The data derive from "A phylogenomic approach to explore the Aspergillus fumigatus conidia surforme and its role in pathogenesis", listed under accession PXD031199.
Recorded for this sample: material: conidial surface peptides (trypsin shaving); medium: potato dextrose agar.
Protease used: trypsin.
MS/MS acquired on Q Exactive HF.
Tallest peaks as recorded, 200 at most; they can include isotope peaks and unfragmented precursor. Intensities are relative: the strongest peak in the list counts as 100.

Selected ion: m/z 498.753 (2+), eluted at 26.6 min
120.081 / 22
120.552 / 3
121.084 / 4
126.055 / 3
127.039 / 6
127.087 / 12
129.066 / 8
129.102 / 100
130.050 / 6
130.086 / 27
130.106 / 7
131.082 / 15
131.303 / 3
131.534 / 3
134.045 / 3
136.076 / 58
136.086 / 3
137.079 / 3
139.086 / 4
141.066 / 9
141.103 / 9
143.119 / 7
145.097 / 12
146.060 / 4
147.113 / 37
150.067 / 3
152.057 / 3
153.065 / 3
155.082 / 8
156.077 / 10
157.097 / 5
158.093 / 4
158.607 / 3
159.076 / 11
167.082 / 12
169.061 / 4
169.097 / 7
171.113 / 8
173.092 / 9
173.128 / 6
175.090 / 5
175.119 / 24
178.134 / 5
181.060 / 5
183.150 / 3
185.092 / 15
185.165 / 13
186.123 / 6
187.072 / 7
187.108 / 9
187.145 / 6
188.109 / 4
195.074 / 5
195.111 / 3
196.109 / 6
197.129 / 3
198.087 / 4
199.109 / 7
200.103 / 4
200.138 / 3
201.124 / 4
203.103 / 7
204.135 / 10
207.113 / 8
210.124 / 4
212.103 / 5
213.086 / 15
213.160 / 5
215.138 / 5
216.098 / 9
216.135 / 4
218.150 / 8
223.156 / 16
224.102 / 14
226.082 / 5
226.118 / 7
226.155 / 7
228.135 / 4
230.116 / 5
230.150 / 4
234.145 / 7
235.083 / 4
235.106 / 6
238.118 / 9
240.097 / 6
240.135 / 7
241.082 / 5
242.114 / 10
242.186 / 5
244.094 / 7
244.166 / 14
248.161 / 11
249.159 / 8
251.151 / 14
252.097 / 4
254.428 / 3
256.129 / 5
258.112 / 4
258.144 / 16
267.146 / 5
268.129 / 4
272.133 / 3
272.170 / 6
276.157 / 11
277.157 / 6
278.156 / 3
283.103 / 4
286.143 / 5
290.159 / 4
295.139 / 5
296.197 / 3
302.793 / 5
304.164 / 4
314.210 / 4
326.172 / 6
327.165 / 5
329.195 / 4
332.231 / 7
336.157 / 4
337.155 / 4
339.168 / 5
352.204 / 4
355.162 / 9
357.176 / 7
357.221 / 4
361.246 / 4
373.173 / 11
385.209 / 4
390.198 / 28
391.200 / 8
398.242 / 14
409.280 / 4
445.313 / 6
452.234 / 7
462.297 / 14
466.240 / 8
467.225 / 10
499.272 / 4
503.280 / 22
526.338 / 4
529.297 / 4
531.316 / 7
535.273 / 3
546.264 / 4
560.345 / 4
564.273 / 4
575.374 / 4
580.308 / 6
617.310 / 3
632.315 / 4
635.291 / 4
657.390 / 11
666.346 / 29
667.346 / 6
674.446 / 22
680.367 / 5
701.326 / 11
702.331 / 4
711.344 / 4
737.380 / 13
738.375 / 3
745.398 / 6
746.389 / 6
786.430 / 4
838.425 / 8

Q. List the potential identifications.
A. GTTAYLNEK (prob. 0.99)

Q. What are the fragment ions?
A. 147.113 (y1), 276.157 (y2), 390.198 (y3), 503.280 (y4), 666.346 (y5), 737.380 (y6), 838.425 (y7), 159.076 (b2), 129.102 (y1-H2O), 130.086 (y1-NH3), 258.144 (y2-H2O), 373.173 (y3-NH3), 141.066 (b2-H2O), 242.114 (b3-H2O), 131.082 (a2), 336.157 (internal TAY), 339.168 (internal LNE-H2O), 357.176 (internal LNE), 391.200 (internal YLN), 136.076 (imm(Y)), 130.106 (y1-H2O isotope), 137.079 (imm(Y) isotope), 667.346 (y5 isotope)

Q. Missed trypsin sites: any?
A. It has none.

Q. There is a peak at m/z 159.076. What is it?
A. The signal at m/z 159.076 corresponds to b2, namely the first 2 residues (GT), charge 1+.